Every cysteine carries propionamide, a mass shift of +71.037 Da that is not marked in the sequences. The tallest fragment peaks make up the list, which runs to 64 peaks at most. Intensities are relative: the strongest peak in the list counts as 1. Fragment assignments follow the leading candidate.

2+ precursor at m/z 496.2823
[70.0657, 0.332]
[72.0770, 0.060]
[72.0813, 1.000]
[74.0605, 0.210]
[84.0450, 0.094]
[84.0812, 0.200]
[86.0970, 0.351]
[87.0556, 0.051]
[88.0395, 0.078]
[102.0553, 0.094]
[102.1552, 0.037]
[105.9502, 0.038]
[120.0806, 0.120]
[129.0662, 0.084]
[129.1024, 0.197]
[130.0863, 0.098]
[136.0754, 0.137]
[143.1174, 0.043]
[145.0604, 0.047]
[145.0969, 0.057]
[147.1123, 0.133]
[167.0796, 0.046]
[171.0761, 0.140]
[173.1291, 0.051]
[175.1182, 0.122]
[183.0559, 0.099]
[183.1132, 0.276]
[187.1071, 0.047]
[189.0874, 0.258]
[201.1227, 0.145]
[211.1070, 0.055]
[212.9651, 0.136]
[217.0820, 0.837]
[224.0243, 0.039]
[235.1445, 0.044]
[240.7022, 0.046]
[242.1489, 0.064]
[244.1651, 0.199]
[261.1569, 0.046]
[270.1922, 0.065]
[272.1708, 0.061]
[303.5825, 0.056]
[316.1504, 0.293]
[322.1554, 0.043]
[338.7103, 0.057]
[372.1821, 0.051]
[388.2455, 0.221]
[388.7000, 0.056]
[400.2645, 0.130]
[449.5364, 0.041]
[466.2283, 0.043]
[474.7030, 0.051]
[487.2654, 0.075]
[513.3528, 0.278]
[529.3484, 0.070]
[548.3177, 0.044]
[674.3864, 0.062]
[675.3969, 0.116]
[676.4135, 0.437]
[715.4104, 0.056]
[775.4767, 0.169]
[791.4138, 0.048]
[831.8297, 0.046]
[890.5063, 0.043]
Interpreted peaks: no assignments
Putative peptide: none found

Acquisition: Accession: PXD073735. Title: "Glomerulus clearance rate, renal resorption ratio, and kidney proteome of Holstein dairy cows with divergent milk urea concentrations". The sample derives from Bos taurus. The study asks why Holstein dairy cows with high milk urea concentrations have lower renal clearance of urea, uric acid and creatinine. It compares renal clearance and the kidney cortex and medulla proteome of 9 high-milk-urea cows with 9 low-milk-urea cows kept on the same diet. The sample: strain: German Holstein; material: kidney cortex and medulla; medium: total mixed ration, 15% crude protein. The proteins underwent trypsin digestion. These spectra were measured on Q Exactive HF.